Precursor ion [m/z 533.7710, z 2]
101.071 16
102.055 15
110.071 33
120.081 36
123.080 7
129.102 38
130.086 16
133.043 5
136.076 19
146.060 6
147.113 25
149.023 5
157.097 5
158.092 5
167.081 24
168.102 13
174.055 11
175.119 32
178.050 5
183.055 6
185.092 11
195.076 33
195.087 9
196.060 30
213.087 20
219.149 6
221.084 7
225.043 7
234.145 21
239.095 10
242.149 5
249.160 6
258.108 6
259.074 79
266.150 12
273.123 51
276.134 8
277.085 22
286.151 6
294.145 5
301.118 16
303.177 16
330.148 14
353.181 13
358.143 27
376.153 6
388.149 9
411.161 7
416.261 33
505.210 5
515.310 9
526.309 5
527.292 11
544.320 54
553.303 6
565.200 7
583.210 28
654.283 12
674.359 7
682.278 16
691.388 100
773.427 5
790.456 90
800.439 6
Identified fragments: y_1 = 175.12, y_2 = 303.18, y_3 = 416.26, y_4 = 544.32, y_5 = 691.39, y_6 = 790.46, b_2 = 277.09, b_3 = 376.15, y_1-17 = 158.09, y_2-17 = 286.15, y_4-18 = 526.31, y_4-17 = 527.29, y_5-17 = 674.36, y_6-17 = 773.43, b_2-64 = 213.09, b_2-18 = 259.07, b_3-18 = 358.14, b_4-18 = 505.21, a_1 = 102.06, internal QL = 242.15, internal FQ = 276.13, Imm-Q = 101.07, Imm-F = 120.08
Candidates:
1) EM(ox)VFQLQR	0.99
PTMs: oxidation on M2
Formula: C46H75N13O14S
Error: -0.3 ppm
Intensity explained: 51%
Residues the ladder does not order: E1-M2

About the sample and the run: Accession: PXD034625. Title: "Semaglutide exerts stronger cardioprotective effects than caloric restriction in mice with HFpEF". organism=Mus musculus. Recorded for this sample: material: blood plasma. The proteins had been digested by trypsin. Fragmented by HCD.